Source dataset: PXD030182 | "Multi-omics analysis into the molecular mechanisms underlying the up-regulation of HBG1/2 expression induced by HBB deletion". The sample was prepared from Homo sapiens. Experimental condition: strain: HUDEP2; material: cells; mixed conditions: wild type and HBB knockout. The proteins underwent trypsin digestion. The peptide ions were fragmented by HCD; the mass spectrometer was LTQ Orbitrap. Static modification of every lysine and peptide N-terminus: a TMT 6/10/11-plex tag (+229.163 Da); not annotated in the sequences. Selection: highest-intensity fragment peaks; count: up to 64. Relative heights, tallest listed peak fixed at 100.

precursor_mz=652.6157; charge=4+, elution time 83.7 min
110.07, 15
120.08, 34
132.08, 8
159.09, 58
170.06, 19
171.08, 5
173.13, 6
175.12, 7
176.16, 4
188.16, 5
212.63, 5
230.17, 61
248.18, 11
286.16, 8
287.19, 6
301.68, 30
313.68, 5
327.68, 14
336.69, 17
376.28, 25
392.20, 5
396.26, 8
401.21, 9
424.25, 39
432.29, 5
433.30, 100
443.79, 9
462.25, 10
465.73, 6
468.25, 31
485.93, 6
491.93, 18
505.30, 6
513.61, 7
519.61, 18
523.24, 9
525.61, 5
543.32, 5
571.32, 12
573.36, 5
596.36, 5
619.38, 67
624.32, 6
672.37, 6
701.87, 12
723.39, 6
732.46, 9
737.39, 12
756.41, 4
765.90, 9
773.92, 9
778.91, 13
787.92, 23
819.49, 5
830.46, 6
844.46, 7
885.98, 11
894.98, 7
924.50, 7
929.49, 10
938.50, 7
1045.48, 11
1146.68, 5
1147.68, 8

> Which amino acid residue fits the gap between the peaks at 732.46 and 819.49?
The distance between the peaks is 87.03, which fits the residue mass of serine (S), 87.03.

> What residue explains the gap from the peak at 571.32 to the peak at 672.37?
It works out to 101.05, which fits threonine (T) (residue mass 101.05).

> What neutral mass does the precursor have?
First m/z − 1.00728, then × 4: 2606.434 Da.

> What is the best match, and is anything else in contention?
* GHFTEEDKATITSLWGK (0.99)

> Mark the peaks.
y1 at 376.28 | y2 at 433.30 | y3 at 619.38 | y4 at 732.46 | y5 at 819.49 | b1 at 287.19 | b2 at 424.25 | b2++ at 212.63 | b3 at 571.32 | b3++ at 286.16 | b4 at 672.37 | b4++ at 336.69 | b5++ at 401.21 | b6++ at 465.73 | b7 at 1045.48 | b7++ at 523.24 | b8++ at 701.87 | b8+++ at 468.25 | b9++ at 737.39 | b9+++ at 491.93 | b10++ at 787.92 | b10+++ at 525.61 | b11++ at 844.46 | b12++ at 894.98 | b13++ at 938.50 | y3-NH3++ at 301.68 | b4-H2O++ at 327.68 | b5-H2O++ at 392.20 | b10-H2O++ at 778.91 | b12-H2O++ at 885.98 | b13-H2O++ at 929.49 | a2 at 396.26 | a3 at 543.32 | Imm-H at 110.07 | Imm-F at 120.08 | Imm-W at 159.09 | tag ion at 230.17

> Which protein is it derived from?
Hemoglobin subunit gamma-2 (HBG2, P69892), residues 2 to 18; it is shared, with other genes numbering 1.

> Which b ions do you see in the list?
b1, b2, b3, b4, b5, b6, b7, b8, b9, b10, b11, b12 and b13.

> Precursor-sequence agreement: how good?
The calculated m/z equals 652.6151; accordingly, the error equals +0.9 ppm.